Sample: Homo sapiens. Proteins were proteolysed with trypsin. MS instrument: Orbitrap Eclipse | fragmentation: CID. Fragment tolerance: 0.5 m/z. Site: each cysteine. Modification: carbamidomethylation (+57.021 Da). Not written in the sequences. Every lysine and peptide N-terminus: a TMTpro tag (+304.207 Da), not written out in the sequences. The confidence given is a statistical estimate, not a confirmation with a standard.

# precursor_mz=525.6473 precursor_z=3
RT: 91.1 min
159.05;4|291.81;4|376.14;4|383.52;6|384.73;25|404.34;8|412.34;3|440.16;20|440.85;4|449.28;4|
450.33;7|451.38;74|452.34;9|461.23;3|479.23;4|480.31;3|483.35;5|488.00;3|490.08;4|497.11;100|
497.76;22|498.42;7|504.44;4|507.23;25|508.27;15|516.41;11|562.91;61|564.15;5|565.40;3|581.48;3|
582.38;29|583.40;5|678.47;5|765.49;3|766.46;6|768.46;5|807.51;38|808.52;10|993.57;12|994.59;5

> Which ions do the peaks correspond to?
{"y_1 +K": 451.38, "y_2 +M": 582.38, "y_2^2": 291.81, "y_3 +W": 768.46, "y_3^2": 384.73, "y_4^2 +E": 449.28, "b_2 +IF": 565.40, "b_3 +I": 678.47, "b_4 +E": 807.51, "b_4^2": 404.34, "b_5 +W": 993.57, "b_5^2": 497.11, "b_6^2 +M": 562.91, "y_4-H2O^2": 440.16, "W immonium": 159.05, "y_1 M+1": 452.34, "y_2 M+1": 583.40, "b_4 M+1": 808.52, "b_5 M+1": 994.59}

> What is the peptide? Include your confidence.
1. IFIEWMK: 0.98

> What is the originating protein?
Acetyl-coenzyme A synthetase, cytoplasmic (ACSS2, Q9NR19), residues 91 to 97.

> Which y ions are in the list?
y1, y2, y3 and y4.

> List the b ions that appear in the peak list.
b2, b3, b4, b5 and b6.

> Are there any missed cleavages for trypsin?
None present.